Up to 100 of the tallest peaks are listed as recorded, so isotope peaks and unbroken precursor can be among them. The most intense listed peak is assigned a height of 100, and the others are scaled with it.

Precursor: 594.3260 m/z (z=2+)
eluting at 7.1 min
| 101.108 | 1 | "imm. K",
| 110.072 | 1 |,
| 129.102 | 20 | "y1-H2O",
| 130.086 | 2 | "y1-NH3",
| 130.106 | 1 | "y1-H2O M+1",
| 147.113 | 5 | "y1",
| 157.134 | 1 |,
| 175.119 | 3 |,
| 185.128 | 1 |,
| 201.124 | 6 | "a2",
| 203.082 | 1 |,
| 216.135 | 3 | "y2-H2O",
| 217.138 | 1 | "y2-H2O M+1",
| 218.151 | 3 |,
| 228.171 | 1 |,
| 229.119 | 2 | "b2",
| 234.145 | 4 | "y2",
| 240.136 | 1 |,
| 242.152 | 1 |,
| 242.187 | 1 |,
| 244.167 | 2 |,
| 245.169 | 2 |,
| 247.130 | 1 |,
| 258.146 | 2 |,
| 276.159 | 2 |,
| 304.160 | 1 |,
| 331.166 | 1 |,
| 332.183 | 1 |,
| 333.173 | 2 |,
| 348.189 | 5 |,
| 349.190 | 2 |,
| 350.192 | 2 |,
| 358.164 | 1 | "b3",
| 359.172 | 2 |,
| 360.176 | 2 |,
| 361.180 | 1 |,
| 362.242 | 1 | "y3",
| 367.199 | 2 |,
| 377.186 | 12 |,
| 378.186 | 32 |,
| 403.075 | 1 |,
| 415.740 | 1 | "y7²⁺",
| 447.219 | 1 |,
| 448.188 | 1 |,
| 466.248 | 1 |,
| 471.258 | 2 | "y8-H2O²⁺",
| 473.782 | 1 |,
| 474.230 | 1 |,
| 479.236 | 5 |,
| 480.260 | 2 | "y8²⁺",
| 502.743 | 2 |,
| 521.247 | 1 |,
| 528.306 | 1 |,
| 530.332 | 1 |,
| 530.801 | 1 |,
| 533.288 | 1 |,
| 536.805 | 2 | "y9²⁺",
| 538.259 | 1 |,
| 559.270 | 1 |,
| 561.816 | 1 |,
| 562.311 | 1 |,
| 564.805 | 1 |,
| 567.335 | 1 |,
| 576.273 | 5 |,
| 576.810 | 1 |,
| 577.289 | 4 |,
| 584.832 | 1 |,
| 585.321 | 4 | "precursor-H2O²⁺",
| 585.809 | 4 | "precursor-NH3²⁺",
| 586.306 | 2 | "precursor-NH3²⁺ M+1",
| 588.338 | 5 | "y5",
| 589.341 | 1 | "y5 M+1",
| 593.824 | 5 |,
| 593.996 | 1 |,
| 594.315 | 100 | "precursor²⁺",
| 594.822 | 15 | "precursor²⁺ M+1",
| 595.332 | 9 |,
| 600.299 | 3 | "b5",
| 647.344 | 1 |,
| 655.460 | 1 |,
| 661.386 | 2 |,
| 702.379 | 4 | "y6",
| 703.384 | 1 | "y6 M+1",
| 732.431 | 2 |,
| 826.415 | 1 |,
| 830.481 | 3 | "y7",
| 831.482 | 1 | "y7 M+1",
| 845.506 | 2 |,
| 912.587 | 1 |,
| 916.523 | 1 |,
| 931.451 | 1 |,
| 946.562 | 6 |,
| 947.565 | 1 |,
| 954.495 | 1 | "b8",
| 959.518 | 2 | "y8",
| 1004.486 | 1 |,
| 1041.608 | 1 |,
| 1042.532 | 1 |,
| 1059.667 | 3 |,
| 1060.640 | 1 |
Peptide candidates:
1. DLEKNPEKSK | 90%
Molecular formula: C50H86N14O19
Monoisotopic mass: 1186.6194 Da
Precursor mass error: +15.2 ppm
Intensity explained: 56%
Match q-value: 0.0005
From protein: UvrABC system protein B (uvrB, Q6LZA2)
Residues: 28-37
Taxon: Methanococcus maripaludis

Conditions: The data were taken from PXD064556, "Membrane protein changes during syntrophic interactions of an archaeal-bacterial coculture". Species in the dataset: Nitratidesulfovibrio vulgaris str. Hildenborough and Methanococcus maripaludis S2. The sample: treatment: monoculture; material: whole cells; medium: CCMA medium, anaerobic, 37 °C; time: stationary phase. Protein digestion was performed with trypsin. The spectra come from Orbitrap Exploris 480, and fragmentation was by HCD.